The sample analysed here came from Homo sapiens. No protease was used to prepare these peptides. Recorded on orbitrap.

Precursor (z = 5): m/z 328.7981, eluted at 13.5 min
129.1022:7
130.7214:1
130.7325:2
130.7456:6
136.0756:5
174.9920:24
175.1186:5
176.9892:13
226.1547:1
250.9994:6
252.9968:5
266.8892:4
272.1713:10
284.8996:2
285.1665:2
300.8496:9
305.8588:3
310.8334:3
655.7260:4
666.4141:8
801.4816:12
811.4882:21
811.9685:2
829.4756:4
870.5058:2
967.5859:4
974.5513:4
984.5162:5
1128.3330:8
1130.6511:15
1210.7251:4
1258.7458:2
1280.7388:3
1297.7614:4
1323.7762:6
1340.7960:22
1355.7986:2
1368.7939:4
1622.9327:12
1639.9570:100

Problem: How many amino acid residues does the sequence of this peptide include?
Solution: Length: 13 residues.

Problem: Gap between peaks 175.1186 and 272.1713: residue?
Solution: The gap amounts to 97.0527; the matching residue is proline (P) at residue mass 97.0528.

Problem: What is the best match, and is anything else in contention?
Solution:
- RRQPKYPRKSAPR: 0.99

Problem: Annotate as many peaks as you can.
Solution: 136.0756 is Y immonium, 175.1186 is y1, 272.1713 is y2, 666.4141 is b5, 801.4816 is a6, 811.4882 is y7, 829.4756 is b6, 974.5513 is y8, 1210.7251 is b9, 1280.7388 is b10-NH3, 1297.7614 is b10, 1340.7960 is a11, 1368.7939 is b11, 1639.9570 is parent

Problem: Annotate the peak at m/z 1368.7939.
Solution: The ion observed at m/z 1368.7939 is b11. It represents the first 11 residues (RRQPKYPRKSA), charge 1+.

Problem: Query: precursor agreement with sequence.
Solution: Referenced to the computed m/z of 328.7981, the error is -0.1 ppm.

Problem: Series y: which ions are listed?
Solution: y1, y2, y7 and y8.